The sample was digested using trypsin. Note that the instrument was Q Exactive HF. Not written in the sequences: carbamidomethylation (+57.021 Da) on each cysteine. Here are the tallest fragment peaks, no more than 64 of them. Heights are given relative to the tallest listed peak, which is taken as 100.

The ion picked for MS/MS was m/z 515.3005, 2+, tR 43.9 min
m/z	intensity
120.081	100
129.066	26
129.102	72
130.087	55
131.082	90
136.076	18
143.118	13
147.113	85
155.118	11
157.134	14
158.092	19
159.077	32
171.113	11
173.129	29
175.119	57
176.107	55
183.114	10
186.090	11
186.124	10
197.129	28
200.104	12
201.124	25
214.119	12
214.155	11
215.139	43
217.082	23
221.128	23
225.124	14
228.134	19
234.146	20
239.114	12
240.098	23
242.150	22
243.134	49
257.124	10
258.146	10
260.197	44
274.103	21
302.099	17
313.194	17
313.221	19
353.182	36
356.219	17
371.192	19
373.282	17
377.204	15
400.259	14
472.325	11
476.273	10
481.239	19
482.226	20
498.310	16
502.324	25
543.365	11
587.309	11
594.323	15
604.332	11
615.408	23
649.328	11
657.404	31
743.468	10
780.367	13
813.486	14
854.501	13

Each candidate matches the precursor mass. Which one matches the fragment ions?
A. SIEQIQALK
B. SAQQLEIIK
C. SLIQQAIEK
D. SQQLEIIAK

B; SAQQLEIIK. Tally of matched b and y ions: 3 for A, 7 for B, 2 for C and 1 for D.

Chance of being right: 0.99
Assignments: 131.08 a2, 147.11 y1, 129.10 y1-18, 130.09 y1-17, 260.20 y2, 353.18 int(QLE-18), 159.08 b2, 502.32 y4, 615.41 y5, 371.19 int(QLE), 373.28 y3, 356.22 int(LEI), 854.50 y7-17, 743.47 y6